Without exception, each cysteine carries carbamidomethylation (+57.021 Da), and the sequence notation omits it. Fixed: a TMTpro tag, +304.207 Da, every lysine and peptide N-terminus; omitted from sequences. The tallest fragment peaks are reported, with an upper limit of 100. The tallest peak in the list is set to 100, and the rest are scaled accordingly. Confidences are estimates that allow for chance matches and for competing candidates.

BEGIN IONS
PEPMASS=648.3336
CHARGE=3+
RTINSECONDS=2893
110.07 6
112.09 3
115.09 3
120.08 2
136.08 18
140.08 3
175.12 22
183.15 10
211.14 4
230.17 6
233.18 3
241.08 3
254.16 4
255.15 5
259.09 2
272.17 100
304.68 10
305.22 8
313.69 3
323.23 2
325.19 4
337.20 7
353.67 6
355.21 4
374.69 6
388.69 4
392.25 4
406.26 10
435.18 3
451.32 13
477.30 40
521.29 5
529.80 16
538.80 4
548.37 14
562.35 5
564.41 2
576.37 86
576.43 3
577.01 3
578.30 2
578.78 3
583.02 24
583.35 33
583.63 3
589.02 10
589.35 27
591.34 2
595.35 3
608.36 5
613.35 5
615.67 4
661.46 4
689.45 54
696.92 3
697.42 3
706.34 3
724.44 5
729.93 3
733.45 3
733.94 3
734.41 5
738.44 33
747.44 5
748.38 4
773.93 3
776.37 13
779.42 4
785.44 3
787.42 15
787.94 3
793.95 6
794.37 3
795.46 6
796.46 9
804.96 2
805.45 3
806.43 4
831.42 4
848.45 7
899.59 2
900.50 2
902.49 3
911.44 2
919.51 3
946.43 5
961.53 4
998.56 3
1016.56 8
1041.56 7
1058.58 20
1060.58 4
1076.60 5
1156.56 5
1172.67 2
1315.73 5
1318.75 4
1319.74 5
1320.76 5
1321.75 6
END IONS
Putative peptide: TAVIPINGS[+79.9663]PRT[+79.9663]PR, 0.99
PTMs: phosphorylation on S9 and phosphorylation on T12
Theoretical neutral mass: 1941.9763 Da
Precursor mass error: +1.4 ppm
Cleavages seen: 8 of 13
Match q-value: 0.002
Protein match: Retinoblastoma-associated protein (RB1, P06400)
Position in protein: 241-254
Observed mass: 1941.979 Da
Order not shown by the fragments: P5-I6, N7-S9, P10-T12
Fragment assignments: 112.09 = R-NH3 immonium; 175.12 = y1+; 183.15 = int IP-CO; 211.14 = int IP; 254.16 = y2-H2O+; 255.15 = y2-NH3+; 272.17 = y2+; 304.68 = y5-H3PO4++; 305.22 = intact tag; 325.19 = int PIN; 353.67 = y5++; 355.21 = y3-H3PO4+; 406.26 = b1+; 435.18 = y3-H2O+; 477.30 = b2+; 548.37 = a3+; 576.37 = b3+; 578.78 = y10-H3PO4++; 608.36 = y5-H3PO4+; 615.67 = parent-H3PO4+++; 661.46 = a4+; 689.45 = b4+; 696.92 = b11-H3PO4++; 697.42 = b11-H3PO4++ isotope; 706.34 = y5+; 787.42 = b12-H3PO4++; 899.59 = b6+; 946.43 = y8-H3PO4+; 1156.56 = y10-H3PO4+

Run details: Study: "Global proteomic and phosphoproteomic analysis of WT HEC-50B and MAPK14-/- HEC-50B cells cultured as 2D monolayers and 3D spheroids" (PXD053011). The origin of the sample is Homo sapiens. Experimental condition: strain: HEC-50B; material: cells; time: 12 days culture; extract: phosphopeptides (Fe-NTA enrichment); mixed conditions: wild type and MAPK14 knockout, 2D monolayer and 3D spheroid; fraction: 4. Protease for the digest: trypsin. Acquired on Orbitrap Exploris 480 with HCD.